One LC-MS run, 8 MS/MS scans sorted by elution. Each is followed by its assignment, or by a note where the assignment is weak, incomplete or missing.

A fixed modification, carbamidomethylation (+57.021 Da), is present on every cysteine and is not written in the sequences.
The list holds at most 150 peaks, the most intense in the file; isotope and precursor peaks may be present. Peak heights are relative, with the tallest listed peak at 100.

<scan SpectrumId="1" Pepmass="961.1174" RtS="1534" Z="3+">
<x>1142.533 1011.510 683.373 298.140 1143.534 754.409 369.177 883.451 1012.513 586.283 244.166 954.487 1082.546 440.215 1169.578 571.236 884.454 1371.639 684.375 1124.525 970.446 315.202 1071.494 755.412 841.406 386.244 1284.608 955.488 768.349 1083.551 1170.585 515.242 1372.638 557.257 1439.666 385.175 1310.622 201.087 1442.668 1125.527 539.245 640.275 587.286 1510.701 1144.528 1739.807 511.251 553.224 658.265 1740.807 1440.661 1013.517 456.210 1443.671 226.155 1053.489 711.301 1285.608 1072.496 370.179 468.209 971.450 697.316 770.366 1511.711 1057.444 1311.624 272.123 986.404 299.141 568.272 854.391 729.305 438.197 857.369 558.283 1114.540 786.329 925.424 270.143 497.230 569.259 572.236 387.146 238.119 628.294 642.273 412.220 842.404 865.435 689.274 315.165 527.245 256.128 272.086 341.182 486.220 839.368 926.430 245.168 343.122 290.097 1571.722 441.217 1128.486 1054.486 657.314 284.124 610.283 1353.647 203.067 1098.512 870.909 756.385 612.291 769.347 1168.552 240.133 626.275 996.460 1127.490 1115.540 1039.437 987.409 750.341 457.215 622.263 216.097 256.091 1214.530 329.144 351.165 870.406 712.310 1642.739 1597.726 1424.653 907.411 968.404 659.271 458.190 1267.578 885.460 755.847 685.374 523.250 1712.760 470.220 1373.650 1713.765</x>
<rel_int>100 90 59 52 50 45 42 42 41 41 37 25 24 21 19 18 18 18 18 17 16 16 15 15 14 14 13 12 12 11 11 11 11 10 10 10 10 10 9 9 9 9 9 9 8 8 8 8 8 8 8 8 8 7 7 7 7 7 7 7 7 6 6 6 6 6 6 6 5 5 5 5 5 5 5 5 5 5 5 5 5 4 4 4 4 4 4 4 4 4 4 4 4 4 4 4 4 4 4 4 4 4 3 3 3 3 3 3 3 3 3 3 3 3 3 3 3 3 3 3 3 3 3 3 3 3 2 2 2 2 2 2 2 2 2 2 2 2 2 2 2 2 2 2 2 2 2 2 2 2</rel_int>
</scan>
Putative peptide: KADAEAPSAETAPAEASDSAGAEAPAEAAPK [99%]
Precursor error: +1.5 ppm
Ions assigned:
| m/z | ion |
|---|---|
| 201.09 | int(AE) |
| 203.07 | int(SD) |
| 216.10 | int(SAG) |
| 226.16 | y2-H2O |
| 238.12 | int(APS-H2O) |
| 240.13 | int(APA) |
| 244.17 | y2 |
| 245.17 | y2 13C |
| 256.13 | int(APS) |
| 270.14 | int(TAP) |
| 272.09 | int(SDS-H2O) |
| 272.12 | int(AEA) |
| 290.10 | int(SDS) |
| 298.14 | b3-NH3 |
| 299.14 | b3-NH3 13C |
| 315.17 | b3 |
| 315.20 | y3 |
| 329.14 | int(AGAE) |
| 341.18 | int(TAPA) |
| 369.18 | b4-NH3 |
| 370.18 | b4-NH3 13C |
| 385.18 | int(EAPS) |
| 386.24 | y4 |
| 440.22 | int(PAEAA) |
| 441.22 | int(PAEAA) 13C |
| 456.21 | int(PAEAS) |
| 457.22 | int(PAEAS) 13C |
| 486.22 | int(PSAET) |
| 497.23 | b5-H2O |
| 515.24 | b5 |
| 527.25 | b11-H2O²⁺ |
| 557.26 | int(PSAETA) |
| 568.27 | b6-H2O |
| 569.26 | b6-NH3 |
| 571.24 | int(PAEASD) |
| 572.24 | int(PAEASD) 13C |
| 586.28 | b6 |
| 587.29 | b6 13C |
| 683.37 | y7 |
| 684.38 | y7 13C |
| 685.37 | y7 13C2 |
| 754.41 | y8 |
| 755.41 | y8 13C |
| 755.85 | b16²⁺ |
| 770.37 | b8 |
| 841.41 | b9 |
| 842.40 | b9 13C |
| 865.44 | y9-H2O |
| 870.41 | y19²⁺ |
| 870.91 | y19²⁺ 13C |
| 883.45 | y9 |
| 884.45 | y9 13C |
| 885.46 | y9 13C2 |
| 954.49 | y10 |
| 955.49 | y10 13C |
| 970.45 | b10 |
| 971.45 | b10 13C |
| 1011.51 | y11 |
| 1012.51 | y11 13C |
| 1013.52 | y11 13C2 |
| 1053.49 | b11-H2O |
| 1054.49 | b11-H2O 13C |
| 1071.49 | b11 |
| 1072.50 | b11 13C |
| 1082.55 | y12 |
| 1083.55 | y12 13C |
| 1114.54 | a12 |
| 1115.54 | a12 13C |
| 1124.53 | b12-H2O |
| 1125.53 | b12-H2O 13C |
| 1142.53 | b12 |
| 1143.53 | b12 13C |
| 1144.53 | b12 13C2 |
| 1169.58 | y13 |
| 1170.59 | y13 13C |
| 1267.58 | y14-NH3 |
| 1284.61 | y14 |
| 1285.61 | y14 13C |
| 1310.62 | b14 |
| 1311.62 | b14 13C |
| 1371.64 | y15 |
| 1372.64 | y15 13C |
| 1373.65 | y15 13C2 |
| 1424.65 | y16-H2O |
| 1439.67 | b15 |
| 1440.66 | b15 13C |
| 1442.67 | y16 |
| 1443.67 | y16 13C |
| 1510.70 | b16 |
| 1511.71 | b16 13C |
| 1571.72 | y17 |
| 1597.73 | b17 |
| 1712.76 | b18 |
| 1713.77 | b18 13C |
| 1739.81 | y19 |
| 1740.81 | y19 13C |

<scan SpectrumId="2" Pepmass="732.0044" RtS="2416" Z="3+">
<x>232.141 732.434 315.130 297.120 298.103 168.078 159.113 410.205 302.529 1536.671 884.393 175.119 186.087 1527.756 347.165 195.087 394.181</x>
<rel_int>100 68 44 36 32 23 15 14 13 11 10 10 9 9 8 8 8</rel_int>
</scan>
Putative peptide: QGELPSEYREASEEELDGR [90%]
Precursor error: +4.2 ppm
Ions assigned:
| m/z | ion |
|---|---|
| 168.08 | b2-H2O |
| 175.12 | y1 |
| 186.09 | b2 |
| 232.14 | y2 |
| 297.12 | b3-H2O |
| 298.10 | b3-NH3 |
| 315.13 | b3 |
| 347.17 | y3 |
| 410.21 | b4-H2O |

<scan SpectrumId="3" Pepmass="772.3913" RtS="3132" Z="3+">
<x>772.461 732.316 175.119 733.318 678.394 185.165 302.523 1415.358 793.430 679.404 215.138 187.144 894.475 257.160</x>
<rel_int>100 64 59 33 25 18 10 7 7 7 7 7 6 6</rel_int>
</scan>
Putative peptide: RTETEDGRVYTLTDTVGFVR [90%]
Precursor error: -1.4 ppm; Protein: GTPase HflX (hflX, A0AAD3X4J4); Residues: 323-342
Ions assigned:
| m/z | ion |
|---|---|
| 175.12 | y1 |
| 187.14 | int(TL-CO) |
| 215.14 | int(TL) |
| 257.16 | y2-NH3 |
| 678.39 | y6 |
| 679.40 | y6 13C |
| 732.32 | b6 |
| 733.32 | b6 13C |
| 793.43 | y7 |
| 894.48 | y8 |

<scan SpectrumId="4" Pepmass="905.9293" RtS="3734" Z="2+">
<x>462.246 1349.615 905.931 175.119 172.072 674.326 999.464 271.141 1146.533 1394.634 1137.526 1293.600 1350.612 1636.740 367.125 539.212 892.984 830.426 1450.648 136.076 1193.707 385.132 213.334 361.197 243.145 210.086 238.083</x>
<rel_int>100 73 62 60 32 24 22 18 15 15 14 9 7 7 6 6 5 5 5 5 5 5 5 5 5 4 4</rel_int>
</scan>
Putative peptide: GNVETFFGERPDTWR [99%]
Precursor error: +0.3 ppm
Ions assigned:
| m/z | ion |
|---|---|
| 172.07 | b2 |
| 175.12 | y1 |
| 243.15 | a3 |
| 271.14 | b3 |
| 361.20 | y2 |
| 462.25 | y3 |
| 674.33 | y5 |
| 830.43 | y6 |
| 905.93 | prec²⁺ |
| 999.46 | y8-NH3 |
| 1137.53 | b10 |
| 1146.53 | y9-NH3 |
| 1293.60 | y10-NH3 |
| 1349.62 | b12 |
| 1350.61 | b12 13C |
| 1394.63 | y11-NH3 |
| 1450.65 | b13 |
| 1636.74 | b14 |

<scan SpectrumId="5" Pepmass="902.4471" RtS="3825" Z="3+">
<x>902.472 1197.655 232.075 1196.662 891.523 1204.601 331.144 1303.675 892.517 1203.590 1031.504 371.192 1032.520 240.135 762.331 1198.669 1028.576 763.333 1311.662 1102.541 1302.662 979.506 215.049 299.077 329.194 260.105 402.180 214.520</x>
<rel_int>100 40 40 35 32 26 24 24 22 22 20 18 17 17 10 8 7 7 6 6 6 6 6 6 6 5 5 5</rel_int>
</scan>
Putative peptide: ACVATGWPTTGYLDPSHPLQQHIR [60%]
Ions assigned:
| m/z | ion |
|---|---|
| 232.08 | b2 |
| 331.14 | b3 |
| 402.18 | b4 |
| 891.52 | y7 |
| 1028.58 | y8 |

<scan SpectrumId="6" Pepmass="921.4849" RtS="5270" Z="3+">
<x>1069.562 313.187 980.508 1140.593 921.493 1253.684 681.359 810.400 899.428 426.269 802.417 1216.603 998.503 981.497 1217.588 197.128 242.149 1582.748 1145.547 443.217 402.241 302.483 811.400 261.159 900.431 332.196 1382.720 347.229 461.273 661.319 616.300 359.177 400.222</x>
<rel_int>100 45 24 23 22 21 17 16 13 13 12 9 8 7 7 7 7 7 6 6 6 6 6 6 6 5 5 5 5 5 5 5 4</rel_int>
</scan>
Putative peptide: IAQLLVDGEKITDGTDLGIEGYNSLK [90%]
Precursor error: -2.1 ppm
Ions assigned:
| m/z | ion |
|---|---|
| 313.19 | b3 |
| 347.23 | y3 |
| 426.27 | b4 |
| 461.27 | y4 |
| 681.36 | y6 |
| 810.40 | y7 |
| 811.40 | y7 13C |
| 921.49 | prec³⁺ |
| 980.51 | y9 |
| 1582.75 | y15 |
Looks chimeric with: FLAEELAPVAGEVDAVGR [z=2] - b2 261.16, b3 332.20, y11 1069.56, y13 1253.68, y14 1382.72

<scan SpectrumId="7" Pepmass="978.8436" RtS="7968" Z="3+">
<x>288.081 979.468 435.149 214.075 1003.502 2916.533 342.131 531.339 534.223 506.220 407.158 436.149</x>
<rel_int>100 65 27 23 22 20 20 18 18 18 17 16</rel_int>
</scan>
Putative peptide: DGDFVVTLGCGNVYQIIPQVLDSLRR [60%]
Ions assigned:
| m/z | ion |
|---|---|
| 288.08 | b3 |
| 407.16 | a4 |
| 435.15 | b4 |
| 436.15 | b4 13C |
| 531.34 | y4 |
| 534.22 | b5 |

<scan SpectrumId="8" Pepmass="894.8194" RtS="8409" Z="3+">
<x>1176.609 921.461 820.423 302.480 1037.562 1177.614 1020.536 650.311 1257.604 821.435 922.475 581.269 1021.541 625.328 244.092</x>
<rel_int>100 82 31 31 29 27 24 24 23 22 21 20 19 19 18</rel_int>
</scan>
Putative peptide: TSVSHLLEGILDQIGVVTGLSSTAER [90%]
Precursor error: +4.8 ppm
Ions assigned:
| m/z | ion |
|---|---|
| 244.09 | int(DQ) |
| 625.33 | b6 |
| 650.31 | y6 |
| 820.42 | y8 |
| 921.46 | y9 |
| 1020.54 | y10 |
| 1021.54 | y10 13C |
| 1037.56 | b10 |
| 1176.61 | y12 |
| 1177.61 | y12 13C |

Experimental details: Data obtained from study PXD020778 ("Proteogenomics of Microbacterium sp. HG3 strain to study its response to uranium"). The sample was sourced from Microbacterium sp. Experimental condition: strain: HG3. Proteolysis was carried out with trypsin. Spectra from Q Exactive HF.